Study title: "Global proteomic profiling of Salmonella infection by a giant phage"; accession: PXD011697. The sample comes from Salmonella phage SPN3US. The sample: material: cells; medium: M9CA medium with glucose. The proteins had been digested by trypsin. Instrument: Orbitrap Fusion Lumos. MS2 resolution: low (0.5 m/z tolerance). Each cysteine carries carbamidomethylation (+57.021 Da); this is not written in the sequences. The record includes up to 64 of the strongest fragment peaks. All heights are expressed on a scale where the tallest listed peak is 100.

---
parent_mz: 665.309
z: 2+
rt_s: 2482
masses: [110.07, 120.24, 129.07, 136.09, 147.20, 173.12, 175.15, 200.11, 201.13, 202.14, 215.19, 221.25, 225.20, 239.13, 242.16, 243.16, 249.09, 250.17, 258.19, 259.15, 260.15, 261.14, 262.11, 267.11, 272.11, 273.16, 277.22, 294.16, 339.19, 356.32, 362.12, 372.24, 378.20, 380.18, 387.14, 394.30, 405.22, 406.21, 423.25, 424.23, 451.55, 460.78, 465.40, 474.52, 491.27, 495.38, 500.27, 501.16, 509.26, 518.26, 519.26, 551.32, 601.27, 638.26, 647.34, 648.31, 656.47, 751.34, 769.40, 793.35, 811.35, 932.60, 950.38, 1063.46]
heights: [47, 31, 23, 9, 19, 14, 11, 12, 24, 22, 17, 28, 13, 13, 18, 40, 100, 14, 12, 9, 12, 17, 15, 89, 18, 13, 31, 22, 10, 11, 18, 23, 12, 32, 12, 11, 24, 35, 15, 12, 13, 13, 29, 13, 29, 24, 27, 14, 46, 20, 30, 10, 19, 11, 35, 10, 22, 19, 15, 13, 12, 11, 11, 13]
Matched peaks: 519.26 [y(4)], 950.38 [y(8)], 1063.46 [y(9) +I], 267.11 [b(2) +EH], 380.18 [b(3) +I], 509.26 [b(4) +E], 811.35 [b(7) +SNT], 406.21 [b(7)++], 277.22 [y(2)-H2O], 249.09 [b(2)-H2O], 362.12 [b(3)-H2O], 491.27 [b(4)-H2O], 793.35 [b(7)-H2O], 239.13 [a(2)], 656.47 [parent-H2O++], 110.07 [immonium H], 136.09 [immonium Y]
Proposed peptides:
1) EHIESNTHSLY (0.99)
Calculated monoisotopic mass: 1328.5997 Da | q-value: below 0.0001 | Neutral mass: 1328.603 Da